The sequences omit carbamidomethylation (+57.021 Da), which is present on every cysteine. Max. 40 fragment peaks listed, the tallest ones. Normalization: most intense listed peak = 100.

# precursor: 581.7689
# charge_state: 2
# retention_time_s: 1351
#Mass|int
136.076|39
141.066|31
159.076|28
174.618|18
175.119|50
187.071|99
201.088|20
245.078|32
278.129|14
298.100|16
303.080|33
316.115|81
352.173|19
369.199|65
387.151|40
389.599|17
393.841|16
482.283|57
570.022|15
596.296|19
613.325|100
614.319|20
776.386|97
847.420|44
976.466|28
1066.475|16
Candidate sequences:
1. ADEAYMIGHR | confident
Mods: none
Calculated mass: 1161.5237 Da
Precursor error: -0.4 ppm
Matched intensity: 82%
Cleavages seen: 7 of 9
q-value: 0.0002
From protein: Pyruvate carboxylase (KXV57_001557, A0A8H4IDC9)
Location: 85-94
Organism: Aspergillus fumigatus
Stretches of unproven order: A1-D2, G8-H9
Fragment ions: 175.119 y1; 369.199 y3; 482.283 y4; 613.325 y5; 776.386 y6; 847.420 y7; 976.466 y8; 187.071 b2; 316.115 b3; 387.151 b4; 352.173 y3-NH3; 596.296 y5-NH3; 298.100 b3-H2O; 159.076 a2; 201.088 internal EA; 245.078 internal DE; 136.076 immonium Y

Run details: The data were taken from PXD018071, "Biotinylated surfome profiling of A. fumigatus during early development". Species: Aspergillus fumigatus CEA10. Conditions of this sample: strain: CEA10; extract: SDS buffer extract. The peptides result from digestion with trypsin. The instrument used was Q Exactive HF.